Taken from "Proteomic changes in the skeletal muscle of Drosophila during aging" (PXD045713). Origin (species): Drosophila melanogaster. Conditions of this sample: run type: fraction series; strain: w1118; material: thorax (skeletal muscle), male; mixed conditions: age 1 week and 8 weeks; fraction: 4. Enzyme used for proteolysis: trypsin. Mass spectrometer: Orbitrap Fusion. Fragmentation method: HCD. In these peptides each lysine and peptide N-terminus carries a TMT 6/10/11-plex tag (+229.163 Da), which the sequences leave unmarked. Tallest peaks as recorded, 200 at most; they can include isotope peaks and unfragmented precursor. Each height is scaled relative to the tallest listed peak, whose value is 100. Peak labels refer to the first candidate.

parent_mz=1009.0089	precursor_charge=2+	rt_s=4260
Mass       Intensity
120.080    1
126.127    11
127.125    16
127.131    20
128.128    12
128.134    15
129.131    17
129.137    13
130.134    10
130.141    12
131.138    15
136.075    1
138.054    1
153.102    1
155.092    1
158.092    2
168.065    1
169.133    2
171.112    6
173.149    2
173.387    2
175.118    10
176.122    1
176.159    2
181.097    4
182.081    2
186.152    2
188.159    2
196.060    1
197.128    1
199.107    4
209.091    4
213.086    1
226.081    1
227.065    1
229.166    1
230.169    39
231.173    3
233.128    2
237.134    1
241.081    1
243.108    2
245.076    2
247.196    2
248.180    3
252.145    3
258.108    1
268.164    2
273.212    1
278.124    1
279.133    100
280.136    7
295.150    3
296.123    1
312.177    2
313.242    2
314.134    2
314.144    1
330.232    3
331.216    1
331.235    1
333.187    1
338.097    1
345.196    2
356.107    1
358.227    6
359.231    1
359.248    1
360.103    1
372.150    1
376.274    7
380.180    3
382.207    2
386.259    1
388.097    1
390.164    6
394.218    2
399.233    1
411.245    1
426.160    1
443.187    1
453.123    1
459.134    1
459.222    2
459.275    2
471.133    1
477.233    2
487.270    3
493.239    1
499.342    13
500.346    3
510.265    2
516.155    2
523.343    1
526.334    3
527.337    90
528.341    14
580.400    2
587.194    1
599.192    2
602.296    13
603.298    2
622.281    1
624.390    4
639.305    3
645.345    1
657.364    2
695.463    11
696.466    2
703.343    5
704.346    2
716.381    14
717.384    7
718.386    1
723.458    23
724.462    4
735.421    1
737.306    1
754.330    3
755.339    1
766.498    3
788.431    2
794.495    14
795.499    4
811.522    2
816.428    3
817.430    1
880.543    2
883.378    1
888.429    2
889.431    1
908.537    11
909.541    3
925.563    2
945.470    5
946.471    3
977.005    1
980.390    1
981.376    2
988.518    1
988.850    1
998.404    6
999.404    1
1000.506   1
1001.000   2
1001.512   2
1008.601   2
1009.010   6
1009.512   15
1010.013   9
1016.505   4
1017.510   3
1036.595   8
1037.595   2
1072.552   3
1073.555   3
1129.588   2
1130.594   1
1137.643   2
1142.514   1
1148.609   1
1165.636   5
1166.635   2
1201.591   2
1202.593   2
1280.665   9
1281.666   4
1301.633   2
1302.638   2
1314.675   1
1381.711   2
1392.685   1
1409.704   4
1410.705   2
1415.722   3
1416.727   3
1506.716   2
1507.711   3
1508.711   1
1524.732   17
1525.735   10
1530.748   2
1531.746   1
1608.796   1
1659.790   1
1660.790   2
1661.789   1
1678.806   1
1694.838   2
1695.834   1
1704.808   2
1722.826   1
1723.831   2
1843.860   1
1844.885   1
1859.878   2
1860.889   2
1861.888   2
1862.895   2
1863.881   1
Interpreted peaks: y1 at 175.118, y2 at 312.177, y3 at 411.245, y5 at 645.345, y6 at 716.381, y8 at 888.429, y10 at 1072.552, y11 at 1201.591, y12 at 1314.675, y13 at 1415.722, y14 at 1530.748, y15 at 1659.790, b1 at 358.227, b2 at 487.270, b3 at 602.296, b4 at 703.343, b5 at 816.428, b6 at 945.470, b7 at 1016.505, b8 at 1129.588, b10 at 1301.633, y1-NH3 at 158.092, y2-NH3 at 295.150, y3-NH3 at 394.218, a1 at 330.232, a2 at 459.275, a5 at 788.431, a7 at 988.518, precursor++ at 1009.010, imm F at 120.080, whole tag at 230.169, tag reporter at 126.127, tag reporter at 127.125, tag reporter at 127.131, tag reporter at 128.128, tag reporter at 128.134, tag reporter at 129.131, tag reporter at 129.137, tag reporter at 130.134, tag reporter at 130.141, tag reporter at 131.138, y1 isotope at 176.122, whole tag isotope at 231.173, a1 isotope at 331.235, b1 isotope at 359.231, b3 isotope at 603.298, b4 isotope at 704.346, y6 isotope at 717.384, y6 2nd isotope at 718.386, b5 isotope at 817.430, y8 isotope at 889.431, b6 isotope at 946.471, b7 isotope at 1017.510, y10 isotope at 1073.555, b8 isotope at 1130.594, y11 isotope at 1202.593, b10 isotope at 1302.638, y13 isotope at 1416.727, y14 isotope at 1531.746
Peptide call: QEDTLEALGDASFVHR (99%)
Molecular formula: C84[13C]4H138N23[15N]O30 | Error: -4.1 ppm | Matched intensity: 35% | Observed mass: 2016.003 Da | Stretches of unproven order: G9-D10, S12-F13